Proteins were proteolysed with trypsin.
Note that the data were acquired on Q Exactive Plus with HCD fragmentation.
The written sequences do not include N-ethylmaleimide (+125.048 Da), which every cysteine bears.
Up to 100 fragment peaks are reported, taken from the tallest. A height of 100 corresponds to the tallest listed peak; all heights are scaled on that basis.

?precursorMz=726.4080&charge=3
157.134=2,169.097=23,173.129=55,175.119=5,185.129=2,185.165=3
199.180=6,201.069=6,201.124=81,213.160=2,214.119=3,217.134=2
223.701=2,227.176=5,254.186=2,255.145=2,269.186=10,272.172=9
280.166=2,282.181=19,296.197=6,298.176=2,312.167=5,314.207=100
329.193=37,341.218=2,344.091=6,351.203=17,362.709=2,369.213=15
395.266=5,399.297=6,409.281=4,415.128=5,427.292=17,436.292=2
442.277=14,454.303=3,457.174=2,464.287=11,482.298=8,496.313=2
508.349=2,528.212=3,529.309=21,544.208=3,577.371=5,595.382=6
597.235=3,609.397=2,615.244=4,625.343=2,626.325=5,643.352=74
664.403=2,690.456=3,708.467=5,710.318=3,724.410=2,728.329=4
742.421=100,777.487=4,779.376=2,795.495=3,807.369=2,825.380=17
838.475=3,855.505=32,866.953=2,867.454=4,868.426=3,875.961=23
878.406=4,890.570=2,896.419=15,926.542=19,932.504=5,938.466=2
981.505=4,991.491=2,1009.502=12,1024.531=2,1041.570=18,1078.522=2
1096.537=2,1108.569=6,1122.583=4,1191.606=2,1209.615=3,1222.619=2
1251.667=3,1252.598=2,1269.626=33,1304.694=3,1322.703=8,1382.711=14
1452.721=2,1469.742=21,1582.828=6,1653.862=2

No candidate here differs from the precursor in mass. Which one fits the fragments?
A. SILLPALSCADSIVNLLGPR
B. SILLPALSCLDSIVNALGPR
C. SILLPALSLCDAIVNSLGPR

C, SILLPALSLCDAIVNSLGPR.

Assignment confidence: confident, 99%
Fragment assignments:
ion	m/z
y7	742.421
b3	314.207
b2	201.124
y6	643.352
a2	173.129
y3	329.193
y11	1269.626
y8	855.505
y16^2	875.961
int. PA	169.097
y13	1469.742
y5	529.309
int. LPA	282.181
y9	926.542
y10	1041.570
b4	427.292
int. PALS	369.213
y12	1382.711
y4	442.277
y2	272.172
int. PALSL	482.298
b12	1322.703
int. IL-CO	199.180
a4	399.297
b3-H2O	296.197
b6	595.382
y14	1582.828
int. CD	344.091
y6-NH3	626.325
int. CDA	415.128
y1	175.119
y3-NH3	312.167
b6-H2O	577.371
int. IL	227.176
y17^2	932.504
b7	708.467
int. LLPA	395.266
b8-H2O	777.487
y16-NH3^2	867.454
b4-H2O	409.281
int. IV-CO	185.165
b12-H2O	1304.694
int. SLCD	544.208
int. VN	214.119
int. LCDA	528.212
b7-H2O	690.456
b8	795.495
b11	1251.667
y8-NH3	838.475
y2-NH3	255.145
b9-H2O	890.570
y15	1653.862
int. AL-CO	157.134
y16-H2O^2	866.953
y7-H2O	724.410
int. AL	185.129
int. LCD	457.174
y7-H2O^2	362.709
y13-NH3	1452.721
y6-H2O	625.343
y11-NH3	1252.598
int. IV	213.160